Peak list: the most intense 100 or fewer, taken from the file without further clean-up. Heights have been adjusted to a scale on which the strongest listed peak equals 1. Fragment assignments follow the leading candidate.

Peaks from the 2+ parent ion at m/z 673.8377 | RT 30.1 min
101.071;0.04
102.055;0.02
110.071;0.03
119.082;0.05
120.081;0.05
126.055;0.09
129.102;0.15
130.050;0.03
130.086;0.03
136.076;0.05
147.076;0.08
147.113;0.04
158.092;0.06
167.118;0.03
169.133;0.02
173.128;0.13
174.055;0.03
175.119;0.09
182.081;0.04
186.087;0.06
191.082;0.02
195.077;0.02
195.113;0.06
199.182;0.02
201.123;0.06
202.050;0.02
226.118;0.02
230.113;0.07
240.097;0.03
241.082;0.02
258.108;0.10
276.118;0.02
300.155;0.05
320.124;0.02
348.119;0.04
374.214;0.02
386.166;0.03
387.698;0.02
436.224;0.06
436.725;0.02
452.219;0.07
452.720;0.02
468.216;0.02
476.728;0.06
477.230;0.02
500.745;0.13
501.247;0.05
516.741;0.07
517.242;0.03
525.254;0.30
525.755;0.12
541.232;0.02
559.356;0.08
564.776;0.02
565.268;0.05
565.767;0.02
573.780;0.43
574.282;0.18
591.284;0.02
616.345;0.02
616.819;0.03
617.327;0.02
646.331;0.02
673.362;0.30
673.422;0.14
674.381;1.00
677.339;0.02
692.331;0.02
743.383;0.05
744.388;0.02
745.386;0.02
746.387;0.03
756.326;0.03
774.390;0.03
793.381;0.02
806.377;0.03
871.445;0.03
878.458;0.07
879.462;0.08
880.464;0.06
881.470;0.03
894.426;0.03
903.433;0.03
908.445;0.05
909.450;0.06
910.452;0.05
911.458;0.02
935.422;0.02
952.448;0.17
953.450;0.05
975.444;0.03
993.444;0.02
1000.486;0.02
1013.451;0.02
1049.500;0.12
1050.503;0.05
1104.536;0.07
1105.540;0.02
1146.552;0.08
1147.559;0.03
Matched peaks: 573.78 [y10++]; 525.25 [y9++]; 574.28 [y10++ isotope]; 952.45 [y8]; 173.13 [a2]; 525.76 [y9++ isotope]; 1049.50 [y9]; 258.11 [y2-H2O]; 147.08 [y1]; 1146.55 [y10]; 516.74 [y9-NH3++]; 476.73 [y8++]; 195.11 [internal PP]; 201.12 [b2]; 953.45 [y8 isotope]; 565.27 [y10-NH3++]; 1050.50 [y9 isotope]; 101.07 [imm. Q]; 110.07 [imm. H]; 167.12 [internal PP-CO]; 517.24 [y9-NH3++ isotope]; 1147.56 [y10 isotope]; 386.17 [y3-H2O]; 756.33 [y6]; 130.05 [y1-NH3]; 276.12 [y2]; 541.23 [y4]; 646.33 [internal PPVNTH]; 935.42 [y8-NH3]; 564.78 [y10-H2O++]; 565.77 [y10-NH3++ isotope]; 102.06 [imm. E]; 677.34 [internal PVNTHQ]; 477.23 [y8++ isotope]; 468.22 [y8-NH3++]
Peptide call: TVPPPVNTHQEQ, high, 99%
Mods: none | Formula: C58H91N17O20 | Mass error: -1.3 ppm | Explained intensity: 39% | Backbone bonds with an ion: 7 of 11 | Taxon: Homo sapiens | Measured neutral mass: 1345.661 Da | Stretches of unproven order: T1-V2, P5-V6, N7-T8, H9-Q10

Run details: Source organism: Homo sapiens. The sample: material: saliva; clinical group: healthy; fraction: 6. Which fragmentation method? HCD.